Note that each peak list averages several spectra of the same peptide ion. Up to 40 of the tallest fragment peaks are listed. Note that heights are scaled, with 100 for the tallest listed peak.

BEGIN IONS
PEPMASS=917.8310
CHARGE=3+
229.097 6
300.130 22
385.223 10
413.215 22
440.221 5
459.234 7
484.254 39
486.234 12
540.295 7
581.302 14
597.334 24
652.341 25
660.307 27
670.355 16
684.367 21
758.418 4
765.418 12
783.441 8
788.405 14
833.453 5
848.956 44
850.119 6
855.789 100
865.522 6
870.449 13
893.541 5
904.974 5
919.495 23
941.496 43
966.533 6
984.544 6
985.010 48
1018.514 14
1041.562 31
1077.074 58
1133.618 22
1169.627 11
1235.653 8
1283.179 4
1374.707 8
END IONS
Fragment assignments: y6 at 660.307, y7 +K at 788.405, y9 +MV at 1018.514, y16++ at 848.956, y18++ +GQ at 941.496, y19++ +S at 985.010, y20++ +L at 1041.562, y21++ +A at 1077.074, y22++ +I at 1133.618, y25++ +PMA at 1283.179, y25+++ at 855.789, b5 at 486.234, b7 +IA at 670.355, b8 +L at 783.441, b9 +S at 870.449, b6-H2O at 581.302, b7-H2O at 652.341, b8-H2O at 765.418, PM internal at 229.097, PMA internal at 300.130, PMAI internal at 413.215, PMAIA internal at 484.254, PMAIAL internal at 597.334
Rank 1: SVPMAIALSGQPLLGQAVMVKPSEAEK (confidence 90%)
Modifications: none; Theoretical neutral mass: 2750.4711 Da; Explained intensity: 81%; Cleavages seen: 10 of 26

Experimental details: The sample derives from Zea mays. Ion dissociation was performed by CID.